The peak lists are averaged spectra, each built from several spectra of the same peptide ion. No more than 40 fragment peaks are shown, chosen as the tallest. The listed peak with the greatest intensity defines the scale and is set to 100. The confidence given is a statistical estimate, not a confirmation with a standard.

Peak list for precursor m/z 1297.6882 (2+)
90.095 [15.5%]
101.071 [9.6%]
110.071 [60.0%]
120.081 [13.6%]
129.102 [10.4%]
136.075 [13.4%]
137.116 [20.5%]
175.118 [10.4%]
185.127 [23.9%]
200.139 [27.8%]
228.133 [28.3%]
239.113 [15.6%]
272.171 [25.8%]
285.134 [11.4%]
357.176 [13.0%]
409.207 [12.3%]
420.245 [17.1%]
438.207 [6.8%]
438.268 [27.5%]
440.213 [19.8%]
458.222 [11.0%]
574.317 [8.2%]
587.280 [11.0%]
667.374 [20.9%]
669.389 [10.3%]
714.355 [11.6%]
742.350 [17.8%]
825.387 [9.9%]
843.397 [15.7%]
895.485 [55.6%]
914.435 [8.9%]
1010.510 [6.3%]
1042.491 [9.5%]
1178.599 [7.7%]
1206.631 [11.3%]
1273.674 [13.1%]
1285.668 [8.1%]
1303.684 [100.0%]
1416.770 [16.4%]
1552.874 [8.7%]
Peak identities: imm. Q = 101.071, imm. H = 110.071, imm. F = 120.081, y1 = 185.127, a2 = 200.139, b2 = 228.133, int. HT = 239.113, int. FH = 285.134, b3 = 357.176, int. PPVD = 409.207, int. HTAQ = 438.207, y4 = 438.268, b4-H2O = 440.213, b4 = 458.222, b5-H2O = 587.280, y6 = 667.374, a6 = 714.355, b6 = 742.350, b7-H2O = 825.387, b7 = 843.397, y8 = 895.485, b8 = 914.435, y9 = 1010.510, b9 = 1042.491, b10 = 1178.599, y11 = 1206.631, b11-H2O = 1273.674, y12-H2O = 1285.668, y12 = 1303.684, y13 = 1416.770, y14 = 1552.874
Hits:
* NIETFHTAQK[Label:13C(6)15N(2)]LPPVDVETQPGVR[Label:13C(6)15N(4)] (99%)
Explained intensity: 82% | Bonds covered: 15 of 22 | Species: Escherichia coli

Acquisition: The sample originates from Escherichia coli. The peptide ions were fragmented by HCD.